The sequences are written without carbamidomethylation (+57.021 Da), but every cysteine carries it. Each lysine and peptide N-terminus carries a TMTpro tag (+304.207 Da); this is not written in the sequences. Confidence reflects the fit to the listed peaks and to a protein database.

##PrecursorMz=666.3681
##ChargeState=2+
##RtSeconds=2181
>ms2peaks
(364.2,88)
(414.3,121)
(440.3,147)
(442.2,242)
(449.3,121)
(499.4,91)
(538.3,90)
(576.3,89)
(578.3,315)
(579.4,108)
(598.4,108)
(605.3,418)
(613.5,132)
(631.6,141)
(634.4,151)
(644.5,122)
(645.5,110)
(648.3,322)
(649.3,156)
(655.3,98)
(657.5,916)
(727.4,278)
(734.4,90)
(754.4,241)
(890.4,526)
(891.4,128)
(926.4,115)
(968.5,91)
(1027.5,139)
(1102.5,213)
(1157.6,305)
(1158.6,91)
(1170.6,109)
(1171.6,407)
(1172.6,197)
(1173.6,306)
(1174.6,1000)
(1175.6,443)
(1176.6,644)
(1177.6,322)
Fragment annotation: y5 at 605.3 | y6 at 734.4 | y8 at 890.4 | b1 at 442.2 | b2 at 499.4 | b3 at 598.4 | b4 at 727.4 | b4++ at 364.2 | b8 at 1157.6 | a1 at 414.3 | precursor-H2O++ at 657.5 | y8 iso1 at 891.4 | b8 iso1 at 1158.6
Best hit: HGVESTLER
Conf.: 95%
Modified residues: only the fixed ones
Chemical formula: C50[13C]7H95N15[15N]2O19
Monoisotopic mass: 1330.7166 Da
Precursor error: +3.8 ppm
Intensity explained: 35%
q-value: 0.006
Observed mass: 1330.722 Da

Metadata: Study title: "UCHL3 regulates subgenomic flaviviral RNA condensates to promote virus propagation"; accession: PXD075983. Species: Homo sapiens. The study asks which host proteins associate with Zika virus subgenomic flaviviral RNA (sfRNA) during infection. HEK293 cells expressing a BoxB-tagged sfRNA or a control RNA motif together with the BASU biotin ligase were infected with Zika virus or mock-infected, and biotinylated proteins were captured on streptavidin and quantified by isobaric-labelled LC-MS/MS. Experimental condition: strain: HEK293; material: streptavidin pulldown of cell lysate; extract: biotinylated proteins (BASU proximity labelling, streptavidin enrichment); mixed conditions: ZIKV sfRNA-BoxB or control RNA motif, Zika virus or mock infection. Proteolysis: trypsin. Instrument: Q Exactive HF, CID. Fragments were measured at unit resolution, so match them within 0.5 m/z.